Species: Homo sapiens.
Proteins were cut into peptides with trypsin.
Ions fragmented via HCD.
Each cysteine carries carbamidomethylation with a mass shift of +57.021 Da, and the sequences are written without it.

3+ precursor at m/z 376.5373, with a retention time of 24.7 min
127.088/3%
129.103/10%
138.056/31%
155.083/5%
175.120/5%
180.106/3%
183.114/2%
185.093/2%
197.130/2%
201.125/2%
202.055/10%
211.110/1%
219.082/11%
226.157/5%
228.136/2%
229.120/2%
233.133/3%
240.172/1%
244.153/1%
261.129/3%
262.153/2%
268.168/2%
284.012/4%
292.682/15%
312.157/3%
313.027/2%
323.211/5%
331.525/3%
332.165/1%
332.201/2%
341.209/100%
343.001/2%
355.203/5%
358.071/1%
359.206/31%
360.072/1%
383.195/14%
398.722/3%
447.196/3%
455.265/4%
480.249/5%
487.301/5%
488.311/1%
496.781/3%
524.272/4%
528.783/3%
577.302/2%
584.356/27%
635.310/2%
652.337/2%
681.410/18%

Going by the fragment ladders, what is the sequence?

Neutral precursor mass: 1126.590 Da, from m/z 376.5373 at charge 3+.

In the y series, reading runs from the C-terminus and begins at water plus a proton (19.018):
y1 175.120: +156.102 = R
y2 262.153: +87.033 = S
y3 359.206: +97.053 = P
y4 487.301: +128.095 = K
y5 584.356: +97.055 = P
y6 681.410: +97.054 = P
Interval from the last y ion to the full peptide (MH+): 446.19 = a gap, left open

The b-ion series, read from the N-terminus, with a start of 1.007 (one proton):
b2 219.082: +218.075 = maybe A + M(+15.99), or M + S; order not shown
b3 332.165: +113.083 = L/I
b4 447.196: +115.031 = D

Reading, N- to C-terminus: <gap 218.075>LDPPKPSR (unresolved stretches are given as masses). Each L may be isoleucine.

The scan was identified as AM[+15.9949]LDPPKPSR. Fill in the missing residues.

Gap 218.075 -> AM[+15.9949] (218.073)
Its calculated mass is 1126.580 Da, and the precursor gives 1126.590.

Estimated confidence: 0.99
Peak labels: 175.120 y(1), 262.153 y(2), 359.206 y(3), 180.106 y(3)++, 487.301 y(4), 244.153 y(4)++, 584.356 y(5), 292.682 y(5)++, 681.410 y(6), 341.209 y(6)++, 398.722 y(7)++, 455.265 y(8)++, 528.783 y(9)++, 219.082 b(2), 332.165 b(3), 447.196 b(4), 332.201 y(6)-H2O++, 496.781 y(9)-CH4SO++, 155.083 b(2)-CH4SO, 268.168 b(3)-CH4SO, 383.195 b(4)-CH4SO, 480.249 b(5)-CH4SO, 577.302 b(6)-CH4SO, 355.203 p-CH4SO+++, 185.093 int. PS, 201.125 int. LD-CO, 226.157 int. PK, 229.120 int. LD, 233.133 int. M[+15.9949]L-CO, 261.129 int. M[+15.9949]L, 323.211 int. PPK